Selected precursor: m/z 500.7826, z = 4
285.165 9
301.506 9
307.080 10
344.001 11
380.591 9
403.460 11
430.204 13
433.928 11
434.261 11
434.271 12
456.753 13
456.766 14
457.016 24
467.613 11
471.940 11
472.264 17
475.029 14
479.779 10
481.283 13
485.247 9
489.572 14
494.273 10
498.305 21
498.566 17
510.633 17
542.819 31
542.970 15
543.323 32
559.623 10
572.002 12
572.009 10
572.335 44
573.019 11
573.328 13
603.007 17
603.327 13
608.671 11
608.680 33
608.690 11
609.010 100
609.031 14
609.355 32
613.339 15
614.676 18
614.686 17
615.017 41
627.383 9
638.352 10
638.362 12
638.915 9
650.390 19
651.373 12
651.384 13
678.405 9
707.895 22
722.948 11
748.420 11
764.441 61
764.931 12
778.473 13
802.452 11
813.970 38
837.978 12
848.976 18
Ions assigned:
y4 485.247
y5 613.339
y9²⁺ 542.819
y11²⁺ 650.390
y11³⁺ 433.928
y12²⁺ 707.895
y12³⁺ 472.264
y13²⁺ 764.441
y14²⁺ 813.970
y15³⁺ 572.002
y16³⁺ 614.676
y17³⁺ 638.362
y15-NH3²⁺ 848.976
y11³⁺+i 434.261
y9²⁺+i 543.323
Best candidate: SAQSVLDSKVMKIKSKHN
Estimated confidence: 99%
PTMs: none | Precursor error: +6.4 ppm | Matched intensity: 29% | Cleavages seen: 10 of 17 | Protein: 3-beta-hydroxysteroid-Delta(8),Delta(7)-isomerase (Ebp, P70245) | Residues: 213-230 | Measured neutral mass: 1999.101 Da

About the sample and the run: Material from Mus musculus was analysed. Experimental condition: material: liver; extract: endogenous peptide extract. Digestion enzyme: none used. The instrument in this experiment was timsTOF HT.